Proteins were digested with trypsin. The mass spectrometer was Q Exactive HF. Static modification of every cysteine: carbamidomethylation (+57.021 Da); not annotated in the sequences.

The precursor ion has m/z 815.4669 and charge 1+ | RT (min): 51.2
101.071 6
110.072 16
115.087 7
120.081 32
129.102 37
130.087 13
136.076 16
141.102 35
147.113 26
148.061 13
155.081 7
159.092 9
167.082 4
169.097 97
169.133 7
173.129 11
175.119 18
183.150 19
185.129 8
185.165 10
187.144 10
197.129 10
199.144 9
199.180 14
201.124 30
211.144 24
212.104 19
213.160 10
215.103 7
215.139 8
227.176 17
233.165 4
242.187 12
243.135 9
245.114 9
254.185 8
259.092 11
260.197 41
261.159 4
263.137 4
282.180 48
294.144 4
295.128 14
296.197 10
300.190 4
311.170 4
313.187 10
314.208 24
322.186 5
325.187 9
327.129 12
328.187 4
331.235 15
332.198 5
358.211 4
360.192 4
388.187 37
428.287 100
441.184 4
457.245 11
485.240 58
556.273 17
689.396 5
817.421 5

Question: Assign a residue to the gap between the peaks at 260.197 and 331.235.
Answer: The gap amounts to 71.038; the matching residue is alanine (A) at residue mass 71.037.

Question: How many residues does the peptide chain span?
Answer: Number of residues: 7.

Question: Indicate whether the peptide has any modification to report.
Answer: Yes. Reportable: cyclisation to pyroglutamate on the N-terminus.

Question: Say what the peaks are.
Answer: 101.071 Q immonium, 129.102 y1-H2O, 136.076 Y immonium, 147.113 y1, 242.187 y2-H2O, 260.197 y2, 282.180 LPA internal, 331.235 y3, 360.192 a3, 388.187 b3, 428.287 y4, 457.245 a4, 485.240 b4, 556.273 b5

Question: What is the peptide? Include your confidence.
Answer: [Gln->pyro-Glu]-QYLPALK
Probability: 0.99

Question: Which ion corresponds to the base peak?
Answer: The ion observed at m/z 428.287 is y4. It represents the last 4 residues (PALK), charge 1+.